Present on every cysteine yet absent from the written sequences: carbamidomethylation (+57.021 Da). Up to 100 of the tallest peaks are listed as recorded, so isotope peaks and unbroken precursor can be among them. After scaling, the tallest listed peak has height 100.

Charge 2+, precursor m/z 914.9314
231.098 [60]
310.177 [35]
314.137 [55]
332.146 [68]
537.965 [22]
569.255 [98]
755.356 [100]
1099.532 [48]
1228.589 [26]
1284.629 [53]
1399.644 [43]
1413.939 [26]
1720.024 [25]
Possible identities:
1. TETVNGQSGTVSVGSDYK (confidence 0.90)
Elemental formula: C75H121N21O32
Calculated mass: 1827.8487 Da
Taxon: Flavobacterium johnsoniae
Observed mass: 1827.848 Da
Order not shown by the fragments: T1-E2, V4-N5, G6-Q7, S8-V11, S12-V13, G14-D16, Y17-K18
Matched peaks: 231.098: b2, 310.177: y2, 314.137: b3-H2O, 332.146: b3, 569.255: y5, 755.356: y7, 1099.532: y11, 1284.629: y13

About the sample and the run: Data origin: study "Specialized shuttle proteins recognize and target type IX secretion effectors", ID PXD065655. This sample is of Flavobacterium johnsoniae origin. Recorded for this sample: strain: CJ1827 (streptomycin-resistant derivative of ATCC 17061); material: cell lysate; medium: Casitone Yeast Extract (CYE); extract: anti-GFP co-immunoprecipitation after DSSO cross-linking. The digesting enzyme was trypsin. MS instrument: Q Exactive Plus. Fragments with a clear isotope pattern were recalculated as singly charged ions.